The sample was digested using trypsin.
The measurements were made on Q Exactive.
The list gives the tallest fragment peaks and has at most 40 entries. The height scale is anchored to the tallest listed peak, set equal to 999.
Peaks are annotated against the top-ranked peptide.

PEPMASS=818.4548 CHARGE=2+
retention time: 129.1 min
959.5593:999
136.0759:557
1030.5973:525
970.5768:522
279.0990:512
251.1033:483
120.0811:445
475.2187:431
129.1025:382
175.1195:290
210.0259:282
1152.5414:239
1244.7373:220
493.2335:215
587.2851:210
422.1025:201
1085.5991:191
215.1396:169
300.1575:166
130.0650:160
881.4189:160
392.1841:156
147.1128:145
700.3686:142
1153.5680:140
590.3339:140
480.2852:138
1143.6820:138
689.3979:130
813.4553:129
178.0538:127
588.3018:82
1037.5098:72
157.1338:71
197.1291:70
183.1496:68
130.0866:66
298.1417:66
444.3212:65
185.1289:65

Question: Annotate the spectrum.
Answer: 147.11 (y1+ +K), 444.32 (y4+ +ALL), 959.56 (y9+), 480.29 (y9++), 1030.60 (y10+ +A), 1143.68 (y11+ +L), 1244.74 (y12+ +T), 279.10 (b2+ +DY), 392.18 (b3+ +L), 493.23 (b4+ +T), 129.10 (y1-H2O+), 130.09 (y1-NH3+), 475.22 (b4-H2O+), 588.30 (b5-H2O+), 251.10 (a2+), 157.13 (int LA-CO), 185.13 (int LA), 197.13 (int LT-H2O), 215.14 (int LT), 298.14 (int APE), 587.29 (int PEAFAA), 120.08 (F immonium), 136.08 (Y immonium)

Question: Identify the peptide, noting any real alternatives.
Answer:
  DYLTLAPEAFAALLK [high]

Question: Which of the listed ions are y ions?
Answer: y1, y4, y9, y10, y11 and y12.

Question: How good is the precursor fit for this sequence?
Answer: A theoretical m/z of 818.4533 puts the error at +1.9 ppm.

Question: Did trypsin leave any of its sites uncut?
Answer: Count: 0.

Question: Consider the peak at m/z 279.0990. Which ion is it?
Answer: m/z 279.0990 corresponds to b2+, i.e. the first 2 residues (DY), charge 1+.